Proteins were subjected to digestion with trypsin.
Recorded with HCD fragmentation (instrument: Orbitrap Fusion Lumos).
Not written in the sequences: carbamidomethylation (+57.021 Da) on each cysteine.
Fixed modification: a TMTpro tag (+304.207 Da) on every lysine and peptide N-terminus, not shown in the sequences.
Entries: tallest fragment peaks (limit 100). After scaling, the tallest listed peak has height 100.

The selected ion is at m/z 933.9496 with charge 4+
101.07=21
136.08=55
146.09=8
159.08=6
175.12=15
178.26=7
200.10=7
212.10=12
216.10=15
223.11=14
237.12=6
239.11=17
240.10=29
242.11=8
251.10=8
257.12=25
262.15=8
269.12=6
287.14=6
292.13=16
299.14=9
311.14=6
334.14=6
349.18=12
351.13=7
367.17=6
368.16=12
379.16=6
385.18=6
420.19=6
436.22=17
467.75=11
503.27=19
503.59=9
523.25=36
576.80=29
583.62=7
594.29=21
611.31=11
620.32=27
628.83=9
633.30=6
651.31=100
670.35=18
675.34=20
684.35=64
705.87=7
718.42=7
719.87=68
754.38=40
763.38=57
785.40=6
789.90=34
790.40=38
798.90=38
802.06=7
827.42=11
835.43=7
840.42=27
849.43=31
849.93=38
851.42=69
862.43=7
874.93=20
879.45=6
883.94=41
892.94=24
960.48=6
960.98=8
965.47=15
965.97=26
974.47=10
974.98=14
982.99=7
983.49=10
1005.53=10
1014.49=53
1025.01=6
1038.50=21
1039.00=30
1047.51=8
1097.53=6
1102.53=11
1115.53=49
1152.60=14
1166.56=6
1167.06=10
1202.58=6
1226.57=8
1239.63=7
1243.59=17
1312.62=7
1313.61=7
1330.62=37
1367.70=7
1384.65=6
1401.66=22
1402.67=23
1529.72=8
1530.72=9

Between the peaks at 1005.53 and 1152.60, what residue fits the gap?
Between the peaks lies a gap of 147.07, matching phenylalanine (F), for which the residue mass is 147.07.

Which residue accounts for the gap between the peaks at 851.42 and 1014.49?
The peaks are 163.07 apart, matching tyrosine (Y) with residue mass 163.06.

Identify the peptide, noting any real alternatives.
RQESEAFSQASATSYQQQASQTYSLGASSSSR, probability 99%

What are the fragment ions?
| m/z | ion |
|---|---|
| 101.07 | imm. Q |
| 136.08 | imm. Y |
| 159.08 | internal-AS |
| 175.12 | y1 |
| 200.10 | internal-QA |
| 216.10 | internal-SQ |
| 223.11 | internal-SY-28 |
| 251.10 | internal-SY |
| 257.12 | internal-QQ |
| 262.15 | y2 |
| 269.12 | internal-SQA-18 |
| 287.14 | internal-SQA |
| 292.13 | internal-YQ |
| 349.18 | y3 |
| 379.16 | internal-SYQ |
| 385.18 | internal-QQQ |
| 420.19 | internal-YQQ |
| 436.22 | y4 |
| 467.75 | b5^2 |
| 503.27 | b6^2 |
| 523.25 | y5 |
| 576.80 | b7^2 |
| 594.29 | y6 |
| 611.31 | b8-18^2 |
| 620.32 | b8^2 |
| 633.30 | y7-18 |
| 651.31 | y7 |
| 675.34 | b9-18^2 |
| 684.35 | b9^2 |
| 718.42 | b3 |
| 719.87 | b10^2 |
| 754.38 | b11-18^2 |
| 763.38 | b11^2 |
| 789.90 | b12-18^2 |
| 790.40 | b12-18^2 isotope |
| 798.90 | b12^2 |
| 840.42 | b13-18^2 |
| 849.43 | b13^2 |
| 849.93 | b13^2 isotope |
| 851.42 | y9 |
| 883.94 | b14-18^2 |
| 892.94 | b14^2 |
| 965.47 | b15-18^2 |
| 965.97 | b15-18^2 isotope |
| 974.47 | b15^2 |
| 974.98 | b15^2 isotope |
| 1005.53 | b6 |
| 1014.49 | y10 |
| 1038.50 | b16^2 |
| 1039.00 | b16^2 isotope |
| 1097.53 | y11-18 |
| 1102.53 | b17^2 |
| 1115.53 | y11 |
| 1152.60 | b7 |
| 1166.56 | b18^2 |
| 1167.06 | b18^2 isotope |
| 1226.57 | y12-17 |
| 1239.63 | b8 |
| 1243.59 | y12 |
| 1312.62 | y13-18 |
| 1313.61 | y13-18 isotope |
| 1330.62 | y13 |
| 1367.70 | b9 |
| 1384.65 | y14-17 |
| 1401.66 | y14 |
| 1402.67 | y14 isotope |
| 1529.72 | y15 |
| 1530.72 | y15 isotope |

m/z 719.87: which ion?
What appears at m/z 719.87 is b10^2, namely the first 10 residues (RQESEAFSQA), charge 2+.